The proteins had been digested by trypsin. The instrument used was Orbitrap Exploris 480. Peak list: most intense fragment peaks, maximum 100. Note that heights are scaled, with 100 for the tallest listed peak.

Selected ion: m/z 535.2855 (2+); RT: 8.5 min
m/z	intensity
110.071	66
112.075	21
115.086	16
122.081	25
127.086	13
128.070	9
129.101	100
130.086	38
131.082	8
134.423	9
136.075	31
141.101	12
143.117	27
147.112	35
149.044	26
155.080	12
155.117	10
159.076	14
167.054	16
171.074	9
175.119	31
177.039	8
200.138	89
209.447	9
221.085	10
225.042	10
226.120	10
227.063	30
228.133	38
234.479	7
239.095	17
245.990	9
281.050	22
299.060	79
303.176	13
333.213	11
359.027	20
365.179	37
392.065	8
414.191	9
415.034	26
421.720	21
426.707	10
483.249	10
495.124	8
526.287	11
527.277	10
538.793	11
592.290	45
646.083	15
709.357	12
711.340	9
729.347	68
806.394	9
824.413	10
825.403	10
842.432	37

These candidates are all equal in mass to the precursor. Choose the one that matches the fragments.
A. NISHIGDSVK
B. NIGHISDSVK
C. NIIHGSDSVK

Answer: C (NIIHGSDSVK). Count the b and y ions that match: 5 for A, 5 for B and 8 for C.

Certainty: 99%
Peak identities: immonium H 110.071 | y1-18 129.101 | y1-17 130.086 | y1 147.112 | a2 200.138 | b2 228.133 | y3 333.213 | y7^2+ 365.179 | y8^2+ 421.720 | y6 592.290 | y7-18 711.340 | y7 729.347 | y8-17 825.403 | y8 842.432